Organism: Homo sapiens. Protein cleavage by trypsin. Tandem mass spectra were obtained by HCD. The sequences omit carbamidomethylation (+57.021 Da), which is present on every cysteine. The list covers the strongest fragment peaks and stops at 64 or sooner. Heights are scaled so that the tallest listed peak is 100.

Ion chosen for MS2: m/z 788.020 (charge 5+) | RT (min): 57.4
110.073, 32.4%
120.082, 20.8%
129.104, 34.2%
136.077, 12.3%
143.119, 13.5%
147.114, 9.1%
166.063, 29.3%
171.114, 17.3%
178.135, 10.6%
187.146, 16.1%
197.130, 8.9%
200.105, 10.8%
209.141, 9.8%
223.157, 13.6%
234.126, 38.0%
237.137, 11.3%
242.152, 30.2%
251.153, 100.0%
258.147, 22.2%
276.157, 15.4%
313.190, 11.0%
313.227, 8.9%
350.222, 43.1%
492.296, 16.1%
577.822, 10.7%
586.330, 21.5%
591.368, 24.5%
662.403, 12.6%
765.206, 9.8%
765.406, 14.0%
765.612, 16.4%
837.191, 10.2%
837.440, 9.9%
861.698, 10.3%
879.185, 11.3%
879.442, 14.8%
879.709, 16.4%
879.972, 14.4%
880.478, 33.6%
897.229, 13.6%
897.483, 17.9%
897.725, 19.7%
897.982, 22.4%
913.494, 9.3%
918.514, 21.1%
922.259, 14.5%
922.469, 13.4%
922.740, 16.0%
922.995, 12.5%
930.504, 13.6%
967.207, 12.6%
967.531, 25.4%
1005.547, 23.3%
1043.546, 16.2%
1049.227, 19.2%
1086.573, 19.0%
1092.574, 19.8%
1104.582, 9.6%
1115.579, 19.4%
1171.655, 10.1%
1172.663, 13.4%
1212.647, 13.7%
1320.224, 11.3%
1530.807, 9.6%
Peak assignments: 110.073 Imm-H; 120.082 Imm-F; 129.104 y1-H2O; 136.077 Imm-Y; 143.119 internal VA-CO; 147.114 y1; 171.114 internal VA; 209.141 internal HV-CO; 223.157 a2; 237.137 internal HV; 242.152 internal QL; 251.153 b2; 258.147 y2-H2O; 276.157 y2; 313.190 internal AAVA; 350.222 b3; 492.296 b5; 577.822 y10-NH3²⁺; 586.330 y10²⁺; 591.368 b6; 662.403 b7; 765.406 y33⁵⁺; 765.612 y33⁵⁺+i; 880.478 y22³⁺; 913.494 y8-NH3; 930.504 y8; 967.207 y24³⁺; 1005.547 y25³⁺; 1049.227 y26³⁺; 1171.655 y10; 1172.663 y10+i; 1212.647 y20²⁺; 1320.224 y22²⁺; 1530.807 y13
Possible peptides:
#1 IHVAAVAQ(deam)MDFISKNFVYRTLPFDQLVQRAAEEK: uncertain
#2 IHVAAVAQMDFISKNFVYRTLPFDQLVQRAAEEK picked at isotope +1: outside chance
Neutral mass: 3935.064 Da